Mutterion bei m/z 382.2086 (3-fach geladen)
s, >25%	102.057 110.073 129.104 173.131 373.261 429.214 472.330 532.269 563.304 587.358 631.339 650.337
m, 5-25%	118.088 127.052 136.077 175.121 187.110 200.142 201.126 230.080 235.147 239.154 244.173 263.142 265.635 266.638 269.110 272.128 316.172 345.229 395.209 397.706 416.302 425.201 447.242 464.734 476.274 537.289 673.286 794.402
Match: AKNDEDVRVV - 0.99
PTMs: none; Formula: C47H81N15O18; Precursor mass error: +13.6 ppm; Intensity explained: 35%; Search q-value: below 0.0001; Protein match: Stress response regulator gls24 homolog (KII88_06070, A0AB35FZJ8); Protein positions: 164-173; Neutral mass: 1143.604 Da; Residues whose order the peaks leave open: N3-D4
Peaks accounted for: 118.088 y1 +V; 373.261 y3 +RV; 472.330 y4 +V; 587.358 y5 +D; 537.289 y9^2+; 200.142 b2 +AK; 429.214 b4 +ND; 673.286 b6 +ED; 464.734 b8^2+ +VR; 102.057 imm. E

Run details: Enzyme used for proteolysis: trypsin. Note that the data were acquired on Q Exactive HF-X with HCD fragmentation.